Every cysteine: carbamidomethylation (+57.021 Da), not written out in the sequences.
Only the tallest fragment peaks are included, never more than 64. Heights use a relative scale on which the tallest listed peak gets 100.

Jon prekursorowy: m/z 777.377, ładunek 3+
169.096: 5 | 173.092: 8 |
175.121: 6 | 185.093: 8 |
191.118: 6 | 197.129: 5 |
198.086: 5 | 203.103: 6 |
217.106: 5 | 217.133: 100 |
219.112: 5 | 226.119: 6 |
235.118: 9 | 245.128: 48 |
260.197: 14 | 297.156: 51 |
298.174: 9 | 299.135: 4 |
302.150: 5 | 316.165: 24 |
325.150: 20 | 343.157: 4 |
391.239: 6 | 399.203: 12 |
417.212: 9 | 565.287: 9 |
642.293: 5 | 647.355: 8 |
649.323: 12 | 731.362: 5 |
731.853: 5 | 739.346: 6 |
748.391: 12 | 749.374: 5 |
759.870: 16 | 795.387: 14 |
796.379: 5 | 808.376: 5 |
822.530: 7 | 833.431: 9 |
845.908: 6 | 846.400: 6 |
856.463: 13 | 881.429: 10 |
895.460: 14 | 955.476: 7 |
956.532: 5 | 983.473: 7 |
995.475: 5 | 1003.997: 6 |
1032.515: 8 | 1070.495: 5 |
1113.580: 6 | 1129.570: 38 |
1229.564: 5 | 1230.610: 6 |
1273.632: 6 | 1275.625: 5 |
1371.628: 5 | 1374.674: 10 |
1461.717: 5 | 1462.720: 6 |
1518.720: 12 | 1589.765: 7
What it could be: {"(pyro)-QGGVPFATAGSGSTPHFVEEMLK": 0.99}
Chemical formula: C104H156N26O33S
Calculated monoisotopic mass: 2329.1049 Da
Matched intensity: 46%
Bond coverage: 15 of 22
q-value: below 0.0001
Organism: Cupriavidus metallidurans
Order not fixed by the main ion series: Q1-V4, P5-F6, G12-S13, L22-K23
Fragment matches:
169.096: 5 unassigned | 173.092: 8 unassigned |
175.121: 6 unassigned | 185.093: 8 unassigned |
191.118: 6 unassigned | 197.129: 5 unassigned |
198.086: 5 a_3 | 203.103: 6 unassigned |
217.106: 5 unassigned | 217.133: 100 unassigned |
219.112: 5 unassigned | 226.119: 6 unassigned |
235.118: 9 unassigned | 245.128: 48 unassigned |
260.197: 14 y_2 | 297.156: 51 a_4 |
298.174: 9 unassigned | 299.135: 4 unassigned |
302.150: 5 unassigned | 316.165: 24 y_5-H2O^2 |
325.150: 20 b_4 | 343.157: 4 unassigned |
391.239: 6 y_3 | 399.203: 12 unassigned |
417.212: 9 int PFAT | 565.287: 9 y_9^2 |
642.293: 5 unassigned | 647.355: 8 unassigned |
649.323: 12 y_5 | 731.362: 5 y_13^2 |
731.853: 5 unassigned | 739.346: 6 int PHFVEE |
748.391: 12 y_6 | 749.374: 5 unassigned |
759.870: 16 y_14^2 | 795.387: 14 y_15^2 |
796.379: 5 unassigned | 808.376: 5 unassigned |
822.530: 7 unassigned | 833.431: 9 unassigned |
845.908: 6 y_16^2 | 846.400: 6 unassigned |
856.463: 13 unassigned | 881.429: 10 y_17^2 |
895.460: 14 y_7 | 955.476: 7 unassigned |
956.532: 5 unassigned | 983.473: 7 unassigned |
995.475: 5 unassigned | 1003.997: 6 unassigned |
1032.515: 8 y_8 | 1070.495: 5 unassigned |
1113.580: 6 unassigned | 1129.570: 38 y_9 |
1229.564: 5 unassigned | 1230.610: 6 y_10 |
1273.632: 6 unassigned | 1275.625: 5 unassigned |
1371.628: 5 unassigned | 1374.674: 10 y_12 |
1461.717: 5 y_13 | 1462.720: 6 y_13 13C |
1518.720: 12 y_14 | 1589.765: 7 y_15

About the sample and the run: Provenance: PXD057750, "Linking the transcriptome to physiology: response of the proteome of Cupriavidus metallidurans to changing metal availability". The sample was sourced from Cupriavidus metallidurans CH34. Experimental condition: medium: Tris-buffered mineral salt medium with sodium gluconate. Proteolysis: trypsin. MS/MS on Orbitrap Exploris 480, fragmentation by HCD.